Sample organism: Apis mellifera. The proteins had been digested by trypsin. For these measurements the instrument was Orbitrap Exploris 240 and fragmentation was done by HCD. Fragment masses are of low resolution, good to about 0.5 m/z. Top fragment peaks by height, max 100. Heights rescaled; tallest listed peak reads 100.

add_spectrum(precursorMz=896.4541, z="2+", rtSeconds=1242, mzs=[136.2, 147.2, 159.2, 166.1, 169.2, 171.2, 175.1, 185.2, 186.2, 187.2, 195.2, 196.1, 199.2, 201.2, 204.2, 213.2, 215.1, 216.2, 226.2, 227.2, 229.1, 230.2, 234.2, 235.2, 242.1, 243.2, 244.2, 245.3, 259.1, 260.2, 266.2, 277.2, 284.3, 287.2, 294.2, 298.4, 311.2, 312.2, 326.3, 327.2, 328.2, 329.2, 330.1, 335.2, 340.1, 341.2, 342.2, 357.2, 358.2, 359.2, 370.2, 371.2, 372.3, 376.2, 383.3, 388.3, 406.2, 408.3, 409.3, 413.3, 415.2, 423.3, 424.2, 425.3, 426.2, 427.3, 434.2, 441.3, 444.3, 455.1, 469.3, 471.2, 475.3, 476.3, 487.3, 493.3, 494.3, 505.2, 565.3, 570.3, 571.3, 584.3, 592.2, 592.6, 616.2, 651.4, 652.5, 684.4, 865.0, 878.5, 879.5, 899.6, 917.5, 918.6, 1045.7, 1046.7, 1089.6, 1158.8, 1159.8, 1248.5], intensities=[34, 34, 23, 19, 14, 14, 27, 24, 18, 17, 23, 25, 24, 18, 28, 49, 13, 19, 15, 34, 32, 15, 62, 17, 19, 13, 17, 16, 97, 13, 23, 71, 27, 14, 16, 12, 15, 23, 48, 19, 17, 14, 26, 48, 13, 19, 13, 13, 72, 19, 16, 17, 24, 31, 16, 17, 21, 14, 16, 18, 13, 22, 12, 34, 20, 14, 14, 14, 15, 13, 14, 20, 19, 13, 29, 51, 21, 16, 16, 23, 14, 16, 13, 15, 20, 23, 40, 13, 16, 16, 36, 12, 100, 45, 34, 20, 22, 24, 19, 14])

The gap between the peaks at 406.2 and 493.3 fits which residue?
For a gap of 87.1, the match is serine (S), with residue mass 87.0.

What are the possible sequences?
EM[Oxidation]VEELKPEVVSATSK - 99%

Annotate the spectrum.
147.2 y1, 216.2 y2-H2O, 234.2 y2, 259.1 b2-H2O, 277.2 b2, 335.2 y3, 358.2 b3-H2O, 359.2 b3-H2O isotope, 376.2 b3, 388.3 y4-H2O, 406.2 y4, 475.3 y5-H2O, 493.3 y5, 494.3 y5 isotope, 505.2 b4, 616.2 b5-H2O, 917.5 y9, 918.6 y9 isotope, 1045.7 y10, 1046.7 y10 isotope, 1158.8 y11, 1159.8 y11 isotope

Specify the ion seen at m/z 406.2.
The ion y4 gives the peak at m/z 406.2; it corresponds to the last 4 residues (ATSK), charge 1+.

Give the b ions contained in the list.
b2, b3 and b4.

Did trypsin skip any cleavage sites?
Zero.